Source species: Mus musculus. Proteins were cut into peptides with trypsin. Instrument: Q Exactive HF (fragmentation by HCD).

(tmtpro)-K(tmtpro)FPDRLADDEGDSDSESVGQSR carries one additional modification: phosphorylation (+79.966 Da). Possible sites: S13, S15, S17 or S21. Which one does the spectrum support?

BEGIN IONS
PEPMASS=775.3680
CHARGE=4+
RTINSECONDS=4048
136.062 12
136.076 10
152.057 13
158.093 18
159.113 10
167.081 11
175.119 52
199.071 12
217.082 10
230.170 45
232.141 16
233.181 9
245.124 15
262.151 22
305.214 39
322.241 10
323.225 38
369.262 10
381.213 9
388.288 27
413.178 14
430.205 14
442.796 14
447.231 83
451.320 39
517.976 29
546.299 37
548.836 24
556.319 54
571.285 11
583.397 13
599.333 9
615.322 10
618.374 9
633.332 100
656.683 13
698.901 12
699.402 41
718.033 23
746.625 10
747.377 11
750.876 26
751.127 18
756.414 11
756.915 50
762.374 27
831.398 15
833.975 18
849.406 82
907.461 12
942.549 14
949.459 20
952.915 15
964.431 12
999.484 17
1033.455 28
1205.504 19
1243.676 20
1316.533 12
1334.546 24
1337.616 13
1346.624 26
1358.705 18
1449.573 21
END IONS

The modification is located at S13, i.e. (tmtpro)-K(tmtpro)FPDRLADDEGDS(ph)DSESVGQSR. Take y8 at 849.406 and y9 at 964.431: this evidence fits S13 and not S15. The fragment evidence, y6 at 633.332, y7 at 762.374 and y8 at 849.406, agrees with S13 but not with S17. The signal assigned to y4 at 447.231, y6 at 633.332 and y8 at 849.406 is compatible with S13 and not with S21.

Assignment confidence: 0.99
Identified fragments: 633.332 [y6] | 447.231 [y4] | 849.406 [y8] | 556.319 [b9^3] | 175.119 [y1] | 305.214 [cleaved tag] | 546.299 [y5] | 517.976 [b8^3] | 1033.455 [y10-H3PO4] | 762.374 [y7] | 1346.624 [b19-NH3^2] | 750.876 [p-H3PO4^4] | 548.836 [b4^2] | 1334.546 [y13-H3PO4] | 262.151 [y2] | 1449.573 [y14-H3PO4] | 1205.504 [y12-H3PO4] | 751.127 [p-H3PO4^4 iso1] | 833.975 [b9^2] | 158.093 [y1-NH3] | 245.124 [y2-NH3] | 831.398 [y8-H2O] | 952.915 [y18-H3PO4^2] | 442.796 [b2^2] | 430.205 [y4-NH3] | 656.683 [b12^3] | 964.431 [y9] | 199.071 [internal-SE-H2O] | 369.262 [b1^2] | 615.322 [y6-H2O] | 217.082 [internal-SE] | 599.333 [b10^3] | 618.374 [b5-NH3^2]